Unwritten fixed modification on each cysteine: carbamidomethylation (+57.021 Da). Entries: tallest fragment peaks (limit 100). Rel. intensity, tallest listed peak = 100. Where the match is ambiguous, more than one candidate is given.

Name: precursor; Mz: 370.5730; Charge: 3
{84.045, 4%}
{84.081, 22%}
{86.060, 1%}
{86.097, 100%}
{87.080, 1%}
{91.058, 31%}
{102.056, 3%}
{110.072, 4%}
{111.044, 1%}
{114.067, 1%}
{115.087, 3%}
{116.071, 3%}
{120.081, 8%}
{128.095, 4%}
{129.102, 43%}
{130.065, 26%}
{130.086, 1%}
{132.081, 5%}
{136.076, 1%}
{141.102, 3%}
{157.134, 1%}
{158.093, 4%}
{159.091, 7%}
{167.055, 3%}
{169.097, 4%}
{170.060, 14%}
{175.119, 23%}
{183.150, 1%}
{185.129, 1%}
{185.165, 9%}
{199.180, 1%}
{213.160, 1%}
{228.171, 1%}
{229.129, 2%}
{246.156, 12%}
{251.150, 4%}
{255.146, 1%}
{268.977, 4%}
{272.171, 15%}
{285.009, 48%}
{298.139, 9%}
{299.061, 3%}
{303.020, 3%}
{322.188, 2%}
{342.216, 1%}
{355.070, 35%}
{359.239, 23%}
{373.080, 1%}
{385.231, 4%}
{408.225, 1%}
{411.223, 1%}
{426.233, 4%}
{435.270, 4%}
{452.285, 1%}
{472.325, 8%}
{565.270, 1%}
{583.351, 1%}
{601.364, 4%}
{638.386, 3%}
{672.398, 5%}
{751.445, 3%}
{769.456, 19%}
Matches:
1. LVKPAEILAR (prob. 0.99)
Modified residues: none | Chemical formula: C51H92N14O13 | Theoretical neutral mass: 1108.6968 Da | Bonds covered: 8 of 9 | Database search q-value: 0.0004 | Protein match: Glutathione hydrolase (LOC100797040, A0A0R0EUL8) | Protein positions: 199-208 | Taxon: Glycine max | Observed mass: 1108.697 Da | Order taken from the database: L1-V2
Matched peaks: 175.119 [y1] | 246.156 [y2] | 359.239 [y3] | 472.325 [y4] | 601.364 [y5] | 672.398 [y6] | 769.456 [y7] | 385.231 [y7²⁺] | 213.160 [b2] | 638.386 [b6] | 158.093 [y1-NH3] | 229.129 [y2-NH3] | 342.216 [y3-NH3] | 583.351 [y5-H2O] | 751.445 [y7-H2O] | 185.165 [a2] | 298.139 [int. PAE] | 411.223 [int. PAEI] | 426.233 [int. KPAE] | 84.045 [imm E-H2O] | 84.081 [imm K-NH3] | 86.097 [imm L/I] | 102.056 [imm E]

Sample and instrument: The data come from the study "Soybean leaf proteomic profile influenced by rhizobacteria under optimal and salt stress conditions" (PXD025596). The sample was prepared from Glycine max. Recorded for this sample: material: leaf; setting: growth chamber, vermiculite; time: 28 days after planting. The protease here was trypsin. Instrument of acquisition: Q Exactive HF.